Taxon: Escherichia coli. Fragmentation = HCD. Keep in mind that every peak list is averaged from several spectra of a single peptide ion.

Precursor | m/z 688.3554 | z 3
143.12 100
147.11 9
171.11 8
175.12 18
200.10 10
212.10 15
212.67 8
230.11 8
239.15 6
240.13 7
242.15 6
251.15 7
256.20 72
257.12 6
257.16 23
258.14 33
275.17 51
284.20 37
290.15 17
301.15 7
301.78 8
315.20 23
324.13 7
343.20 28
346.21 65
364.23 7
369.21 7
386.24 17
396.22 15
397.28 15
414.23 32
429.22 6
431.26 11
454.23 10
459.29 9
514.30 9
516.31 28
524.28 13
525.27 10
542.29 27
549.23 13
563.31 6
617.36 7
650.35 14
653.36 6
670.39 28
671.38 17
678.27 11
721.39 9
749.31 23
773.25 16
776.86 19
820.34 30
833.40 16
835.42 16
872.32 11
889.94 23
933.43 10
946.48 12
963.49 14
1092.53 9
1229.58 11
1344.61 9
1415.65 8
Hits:
* [+58.0055]-ILILHADHEQNASTSTVR	firm
Mods: carboxymethylation on the N-terminus
Molecular formula: C87H143N27O31
Theoretical neutral mass: 2062.0443 Da
Protein: Citrate synthase (gltA, P0ABH7)
Protein positions: 223-240
Annotation:
175.12  y_1
563.31  y_5
650.35  y_6
721.39  y_7
835.42  y_8
963.49  y_9
1092.53  y_10
1229.58  y_11
1344.61  y_12
1415.65  y_13
776.86  y_14++
833.40  y_15++
889.94  y_16++
946.48  y_17++
257.16  y_2-NH3